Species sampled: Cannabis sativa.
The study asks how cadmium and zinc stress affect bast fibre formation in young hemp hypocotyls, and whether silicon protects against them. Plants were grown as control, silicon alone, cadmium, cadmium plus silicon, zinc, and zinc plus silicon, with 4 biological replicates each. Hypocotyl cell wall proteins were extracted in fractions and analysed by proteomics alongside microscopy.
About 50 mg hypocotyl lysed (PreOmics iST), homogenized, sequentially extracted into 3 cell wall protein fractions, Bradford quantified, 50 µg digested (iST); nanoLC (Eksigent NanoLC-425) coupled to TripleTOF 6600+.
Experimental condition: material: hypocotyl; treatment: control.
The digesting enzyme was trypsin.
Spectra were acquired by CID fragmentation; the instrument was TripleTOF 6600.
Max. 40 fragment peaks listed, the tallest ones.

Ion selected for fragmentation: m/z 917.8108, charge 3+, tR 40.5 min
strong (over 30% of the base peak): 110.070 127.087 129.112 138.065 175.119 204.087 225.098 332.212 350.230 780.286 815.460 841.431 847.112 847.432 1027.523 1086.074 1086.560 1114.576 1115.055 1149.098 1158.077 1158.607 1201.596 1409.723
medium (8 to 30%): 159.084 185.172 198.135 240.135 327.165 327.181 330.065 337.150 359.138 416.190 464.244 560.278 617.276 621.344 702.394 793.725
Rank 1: LVHSSGPYGENIAWGRPDLSGVNAVR
Chance of being right: 90%
Alternatives: none in contention
Mods: none; Elemental formula: C121H187N37O37; Precursor error: +7.9 ppm; Backbone bonds with an ion: 9 of 25; Observed mass: 2750.411 Da; Order taken from the database: L1-H3, P7-Y8, G9-E10, N11-D18, S20-V25
Ion assignments:
immonium H: 110.070
immonium R: 129.112
y1+: 175.119
a2+: 185.172
internal HS: 225.098
b3-H2O+: 332.212
b3+: 350.230
y7+: 702.394
y8+: 815.460
b8+: 841.431
b10+: 1027.523
y20++: 1086.074
y20++ M+1: 1086.560
y21++: 1114.576
y22-H2O++: 1149.098
y22++: 1158.077
y23++: 1201.596
y13-NH3+: 1409.723